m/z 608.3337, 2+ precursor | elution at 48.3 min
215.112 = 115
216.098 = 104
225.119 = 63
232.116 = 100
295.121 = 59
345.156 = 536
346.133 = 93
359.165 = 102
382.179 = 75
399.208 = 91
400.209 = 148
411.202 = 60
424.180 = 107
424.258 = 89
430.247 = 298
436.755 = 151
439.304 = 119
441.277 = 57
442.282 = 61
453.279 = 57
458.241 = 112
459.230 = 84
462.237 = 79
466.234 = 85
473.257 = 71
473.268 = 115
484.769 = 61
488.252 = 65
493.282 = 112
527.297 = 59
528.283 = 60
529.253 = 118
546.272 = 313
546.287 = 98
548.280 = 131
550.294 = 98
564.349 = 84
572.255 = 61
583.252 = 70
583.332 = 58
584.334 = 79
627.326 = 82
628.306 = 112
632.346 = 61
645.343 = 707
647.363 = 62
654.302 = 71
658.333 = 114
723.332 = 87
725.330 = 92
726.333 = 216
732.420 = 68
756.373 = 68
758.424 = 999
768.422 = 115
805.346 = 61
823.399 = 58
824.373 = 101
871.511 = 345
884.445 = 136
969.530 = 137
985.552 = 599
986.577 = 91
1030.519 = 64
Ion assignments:
* 399.208 = y3+ +HSR
* 546.272 = y4+ +F
* 645.343 = y5+ +V
* 758.424 = y6+ +I
* 871.511 = y7+ +L
* 985.552 = y8+ +N
* 493.282 = y8++
* 345.156 = b3+ +VMN
* 458.241 = b4+ +L
* 382.179 = y3-NH3+
* 529.253 = y4-NH3+
* 627.326 = y5-H2O+
* 484.769 = y8-NH3++
* 430.247 = a4+
Sequences that fit:
1) VMNLIVFHSR: 0.99
PTMs: none
Elemental formula: C55H90N16O13S
Share of listed intensity explained: 50%
Source protein: Nck-associated protein 1-like (NCKAP1L, P55160)
Species: Homo sapiens
Neutral mass: 1214.653 Da

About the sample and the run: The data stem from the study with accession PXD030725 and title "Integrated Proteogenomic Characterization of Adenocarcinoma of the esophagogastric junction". Derived from Homo sapiens. Experimental condition: material: esophagogastric junction tissue. The peptides come from proteins digested with trypsin. The mass spectrometer used for acquisition was autoflex.